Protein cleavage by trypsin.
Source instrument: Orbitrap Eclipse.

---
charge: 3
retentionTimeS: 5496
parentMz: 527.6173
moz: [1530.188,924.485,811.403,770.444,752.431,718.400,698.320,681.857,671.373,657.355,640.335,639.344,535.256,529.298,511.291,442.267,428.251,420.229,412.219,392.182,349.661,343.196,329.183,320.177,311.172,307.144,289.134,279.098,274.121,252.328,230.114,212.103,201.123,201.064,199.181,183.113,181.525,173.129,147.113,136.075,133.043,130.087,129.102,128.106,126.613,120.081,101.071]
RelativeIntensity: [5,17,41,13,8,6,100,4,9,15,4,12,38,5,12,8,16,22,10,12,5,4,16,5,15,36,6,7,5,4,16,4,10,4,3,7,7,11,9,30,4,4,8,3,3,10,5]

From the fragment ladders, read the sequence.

The precursor is at m/z 527.6173, its charge is 3+, and its neutral mass is 1579.830 Da.

y series, read from the C-terminus, beginning at water plus a proton (19.018):
y1 147.113: +128.095 = K
y2 307.144: +160.031 = C(+57.02)
y3 420.229: +113.085 = L/I
y4 535.256: +115.027 = D
y5 698.320: +163.064 = Y
y6 811.403: +113.083 = L/I
y7 924.485: +113.082 = L/I
Intact peptide (MH+) less the final y ion: 656.35 = a gap, not read here

From a start of one proton (1.007), the b ions read from the N-terminal end:
b2 201.123: +200.116 = a gap, perhaps L/I + S, or T + V
b3 329.183: +128.060 = Q
b4 428.251: +99.068 = V
b5 529.298: +101.047 = T
b6 657.355: +128.057 = Q
b7 770.444: +113.089 = L/I

Result: {200.116}QVTQLLYDLC[+57.0215]K, incomplete where a mass is shown. I and L are not distinguished.

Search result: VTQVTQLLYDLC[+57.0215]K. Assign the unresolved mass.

200.116 = VT (calculated 200.116)
Whole peptide: calculated 1579.828 Da, measured 1579.830.

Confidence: 99%
Peak annotations: y5+ (698.320) | y6+ (811.403) | y4+ (535.256) | y2+ (307.144) | immonium Y (136.075) | y3+ (420.229) | y7+ (924.485) | int TQ (230.114) | b3+ (329.183) | b4+ (428.251) | b6+ (657.355) | b3-H2O+ (311.172) | b7+ (770.444) | b5-H2O+ (511.291) | b6-H2O+ (639.344) | int LYD (392.182) | a2+ (173.129) | b2+ (201.123) | y1+ (147.113) | b7-H2O+ (752.431) | y1-H2O+ (129.102) | int VTQL (442.267) | int YD (279.098) | b2-H2O+ (183.113) | y2-H2O+ (289.134) | immonium Q (101.071) | y5++ (349.661) | b5+ (529.298) | int LC[+57.0215] (274.121) | int TQ-H2O (212.103) | y11-H2O++ (681.857) | b6-NH3+ (640.335) | int TQL (343.196) | y1-NH3+ (130.087) | immonium C(cam) (133.043)